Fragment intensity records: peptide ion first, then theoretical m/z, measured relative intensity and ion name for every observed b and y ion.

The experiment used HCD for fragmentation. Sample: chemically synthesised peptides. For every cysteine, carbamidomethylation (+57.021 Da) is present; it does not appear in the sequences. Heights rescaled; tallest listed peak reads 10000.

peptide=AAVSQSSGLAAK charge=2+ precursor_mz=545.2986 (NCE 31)
(848.4472 10000) y9
(633.3566 4177) y7
(761.4152 2837) y8
(143.0815 2419) b2
(147.1128 2295) y1
(242.1499 2234) b3
(947.5156 1669) y10
(474.2614 1360) y10²⁺
(546.3246 1261) y6
(381.2112 944) y8²⁺
(329.1819 943) b4
(218.1499 930) y2
(459.2926 844) y5
(289.1870 687) y3
(424.7273 684) y9²⁺
(457.2405 641) b5
(544.2725 496) b6

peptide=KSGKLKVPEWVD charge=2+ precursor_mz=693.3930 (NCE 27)
(626.8743 10000) b11²⁺
(577.3400 5337) b10²⁺
(741.4981 3604) b7
(645.2878 3367) y5
(629.3455 1350) y11²⁺
(967.5935 967) b9
(642.4297 941) b6
(233.1132 914) y2
(1257.6837 764) y11
(985.5353 746) y8
(744.3563 638) y6
(514.3348 617) b5
(401.2507 597) b4
(1153.6729 591) b10
(419.1925 480) y3
(134.0448 397) y1

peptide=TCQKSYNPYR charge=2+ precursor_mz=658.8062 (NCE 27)
(799.3734 10000) y6
(927.4683 6147) y7
(1055.5269 6030) y8
(262.0856 5283) b2
(608.2824 3811) y9²⁺
(712.3413 2817) y5
(435.2350 2761) y3
(528.2671 2532) y8²⁺
(549.2780 2025) y4
(605.2712 2002) b5
(390.1442 1857) b3
(175.1190 1636) y1
(882.3774 1407) b7
(518.2391 712) b4
(1142.4935 538) b9
(768.3345 439) b6

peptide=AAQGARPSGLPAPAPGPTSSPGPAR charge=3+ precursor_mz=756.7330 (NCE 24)
(512.2645 10000) y11²⁺
(596.3094 3210) y13²⁺
(1023.5218 3198) y11
(1077.5800 2737) b12
(1245.6698 2231) b14
(909.4901 1974) b10
(539.2936 1498) b12²⁺
(680.3544 1247) y15²⁺
(623.3386 1188) b14²⁺
(503.7751 1119) b11²⁺
(1191.6117 1005) y13
(587.8200 934) b13²⁺
(435.2274 823) y9²⁺
(869.4476 636) y9
(926.4690 530) y10
(497.2831 409) y5
(455.2487 370) b10²⁺
(1094.5588 276) y12
(671.3471 241) y7
(555.2997 223) b6
(584.3151 222) y6
(671.8649 179) b15²⁺
(547.7831 177) y12²⁺
(935.5001 164) y20²⁺
(999.5294 141) y22²⁺
(463.7382 132) y10²⁺
(700.3757 129) b16²⁺
(1399.7440 103) b16
(1262.6488 101) y14
(271.1401 80) b3
(772.3948 76) y8
(796.4060 70) b9
(857.4496 67) y19²⁺
(1359.7015 58) y15
(143.0815 51) b2
(631.8280 48) y14²⁺
(1063.5587 48) y23²⁺
(1006.5428 45) b11
(739.3846 41) b8
(249.1452 35) y5²⁺
(886.4579 33) b20²⁺
(400.2303 29) y4
(175.1190 29) y1
(328.1616 26) b4
(399.1987 23) b5
(343.2088 20) y3
(736.8964 19) y16²⁺
(971.0187 18) y21²⁺
(1174.6327 18) b13
(398.7067 16) b9²⁺
(748.9020 14) b17²⁺
(765.4072 11) y17²⁺

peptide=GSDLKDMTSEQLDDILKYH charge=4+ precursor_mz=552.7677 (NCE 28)
(680.8408 10000) y11²⁺
(508.7742 7930) y8²⁺
(156.0768 7744) y1
(572.8035 7017) y9²⁺
(560.3191 4692) y4
(637.3248 4377) y10²⁺
(688.6700 3918) y17³⁺
(747.3342 3889) b7
(452.2322 3604) y7²⁺
(145.0608 3486) b2
(447.2350 3291) y3
(319.1401 3049) y2
(903.4570 2661) y7
(616.2937 2600) b6
(731.3646 2036) y12²⁺
(848.3818 1976) b8
(260.0877 1760) b3
(394.7187 1692) y6²⁺
(612.6330 1666) y15³⁺
(650.3277 1622) y16³⁺
(788.4301 1505) y6
(454.2296 1451) y11³⁺
(337.2052 1367) y5²⁺
(373.1718 1344) b4
(1016.5411 1340) y8
(424.6945 1042) b8²⁺
(854.3984 927) y14²⁺
(935.4139 844) b9
(532.7319 578) b10²⁺
(382.2047 513) y9³⁺
(280.6632 454) y4²⁺
(374.1707 414) b7²⁺
(1064.4564 378) b10
(487.9122 349) y12³⁺
(468.2106 311) b9²⁺
(1144.5997 248) y9
(796.8849 245) y13²⁺

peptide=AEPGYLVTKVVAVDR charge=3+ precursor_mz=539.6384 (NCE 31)
(708.9141 10000) y13²⁺
(201.0870 3128) b2
(559.3198 2981) y5
(660.3877 2603) y12²⁺
(460.2514 2333) y4
(658.3882 1762) y6
(887.5309 1402) y8
(175.1190 1076) y1
(550.3453 918) y10²⁺
(631.8770 902) y11²⁺
(986.5993 799) y9
(389.2143 633) y3
(786.4832 613) y7
(493.8033 611) y9²⁺
(444.2691 376) y8²⁺
(290.1459 374) y2
(393.7452 340) y7²⁺
(1099.6833 210) y10
(280.1635 167) y5²⁺
(329.6978 158) y6²⁺
(1319.7682 57) y12
(1262.7467 29) y11
(230.6293 23) y4²⁺

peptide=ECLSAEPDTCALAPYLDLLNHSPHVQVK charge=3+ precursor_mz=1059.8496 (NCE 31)
(1244.6362 10000) y22²⁺
(290.0805 8911) b2
(1759.9490 8379) y15
(707.4199 6553) y6
(880.4781 5674) y15²⁺
(915.9967 3362) y16²⁺
(403.1646 2710) b3
(1830.9861 2532) y16
(1271.7219 2488) y11
(1386.7488 2224) y12
(1045.5537 2184) y9
(794.4519 1373) y7
(1138.5964 1236) y20²⁺
(473.3082 1025) y4
(561.2337 1015) b5
(1158.6378 1012) y10
(610.3671 959) y5
(1088.0726 950) y19²⁺
(787.3291 771) b7

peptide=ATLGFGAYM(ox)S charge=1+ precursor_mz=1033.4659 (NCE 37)
(253.0853 10000) y2
(416.1486 3137) y3
(173.0921 2363) b2
(343.1976 2253) b4
(547.2875 590) b6
(286.1761 346) b3
(618.3246 343) b7
(544.2072 295) y5
(490.2660 185) b5
(781.3879 107) b8